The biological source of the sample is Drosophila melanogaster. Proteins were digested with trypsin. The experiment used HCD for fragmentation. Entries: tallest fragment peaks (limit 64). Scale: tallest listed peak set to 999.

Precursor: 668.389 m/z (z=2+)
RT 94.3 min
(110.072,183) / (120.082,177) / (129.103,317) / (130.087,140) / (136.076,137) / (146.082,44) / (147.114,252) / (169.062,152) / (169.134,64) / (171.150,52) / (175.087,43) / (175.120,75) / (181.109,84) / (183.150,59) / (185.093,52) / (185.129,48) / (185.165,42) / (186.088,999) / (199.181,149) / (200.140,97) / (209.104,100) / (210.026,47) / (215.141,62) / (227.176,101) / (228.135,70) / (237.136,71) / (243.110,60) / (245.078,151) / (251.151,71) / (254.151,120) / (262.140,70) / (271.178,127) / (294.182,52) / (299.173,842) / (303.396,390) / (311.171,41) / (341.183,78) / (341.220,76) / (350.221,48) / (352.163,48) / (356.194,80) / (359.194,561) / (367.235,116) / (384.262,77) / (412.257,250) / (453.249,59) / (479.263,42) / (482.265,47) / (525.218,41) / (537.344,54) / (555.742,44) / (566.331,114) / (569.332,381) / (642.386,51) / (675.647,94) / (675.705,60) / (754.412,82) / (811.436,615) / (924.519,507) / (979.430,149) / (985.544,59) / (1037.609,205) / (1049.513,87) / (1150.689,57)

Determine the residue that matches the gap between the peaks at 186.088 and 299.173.
Observed 113.085, residue mass 113.084, matched to leucine or isoleucine (L/I).

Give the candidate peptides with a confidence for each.
ANIILGGQPLPDK
Reliability: 0.99

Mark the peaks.
129.103 → y(1)-H2O
130.087 → y(1)-NH3
147.114 → y(1)
169.062 → b(2)-NH3
186.088 → b(2)
199.181 → internal-II-CO
200.140 → internal-NI-CO
227.176 → internal-II
228.135 → internal-NI
243.110 → internal-GGQ
262.140 → y(2)
271.178 → a(3)
299.173 → b(3)
341.183 → y(3)-H2O
341.220 → internal-NII
356.194 → internal-LGGQ
359.194 → y(3)
384.262 → a(4)
412.257 → b(4)
569.332 → y(5)
754.412 → y(7)
811.436 → y(8)
924.519 → y(9)
1037.609 → y(10)
1150.689 → y(11)